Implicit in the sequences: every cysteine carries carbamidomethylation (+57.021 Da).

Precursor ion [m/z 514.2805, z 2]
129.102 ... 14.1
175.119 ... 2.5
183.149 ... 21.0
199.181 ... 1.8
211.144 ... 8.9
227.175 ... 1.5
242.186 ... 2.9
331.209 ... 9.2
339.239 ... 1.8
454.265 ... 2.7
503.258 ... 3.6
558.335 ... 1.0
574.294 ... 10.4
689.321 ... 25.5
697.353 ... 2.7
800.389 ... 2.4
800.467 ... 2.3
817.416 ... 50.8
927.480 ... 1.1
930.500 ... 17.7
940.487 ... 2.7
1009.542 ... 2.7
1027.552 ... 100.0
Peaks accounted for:
mz,ion
175.12,y1+
331.21,y3+
503.26,y5+
574.29,y6+
689.32,y7+
817.42,y8+
930.50,y9+
211.14,b2+
339.24,b3+
454.27,b4+
697.35,b7+
800.39,y8-NH3+
183.15,a2+
1027.55,precursor+
242.19,int LK
Sequence: PLKDAGDGVR
How sure: confident
Could also be: -
Formula: C43H74N14O15 | Precursor error: +0.6 ppm | Bonds covered: 7 of 9 | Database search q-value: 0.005 | Source protein: Protrudin (ZFYVE27, Q5T4F4) | Organism: Homo sapiens | Residues the ladder does not order: G6-D7, G8-V9

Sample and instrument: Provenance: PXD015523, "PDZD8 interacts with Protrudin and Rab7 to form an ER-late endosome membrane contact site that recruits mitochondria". Sample origin: Homo sapiens. Digestion protease: trypsin. Data acquired on Q Exactive Plus. Where isotope peaks gave a fragment's charge, it was converted to its singly charged m/z.